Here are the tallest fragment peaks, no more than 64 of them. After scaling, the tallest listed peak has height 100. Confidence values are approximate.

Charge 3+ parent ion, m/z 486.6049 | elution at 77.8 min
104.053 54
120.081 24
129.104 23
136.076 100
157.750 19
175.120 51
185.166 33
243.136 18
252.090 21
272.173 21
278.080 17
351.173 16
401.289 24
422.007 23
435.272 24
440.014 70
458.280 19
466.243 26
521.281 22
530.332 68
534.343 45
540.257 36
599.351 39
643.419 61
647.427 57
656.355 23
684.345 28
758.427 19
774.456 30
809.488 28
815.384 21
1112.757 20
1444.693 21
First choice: HNVGLYMLELLR
Confidence: very high, 99%
Elemental formula: C66H108N18O17S | Precursor error: +4.7 ppm | Explained intensity: 47% | Backbone bonds with an ion: 7 of 11 | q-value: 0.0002 | Organism: Saccharomyces cerevisiae | Residues the ladder does not order: H1-V3, G4-L5
Peak assignments:
mz,ion
175.120,y1
401.289,y3
530.332,y4
643.419,y5
774.456,y6
351.173,b3
521.281,b5
684.345,b6
815.384,b7
656.355,a6
243.136,internal LE
104.053,imm M
136.076,imm Y

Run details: The sample under study is from Saccharomyces cerevisiae. Sample details: material: mitochondria; genotype: wild type; method: Orbitrap Exploris 480, DDA positive mode. The digest was prepared with trypsin. MS2 fragmentation method: HCD.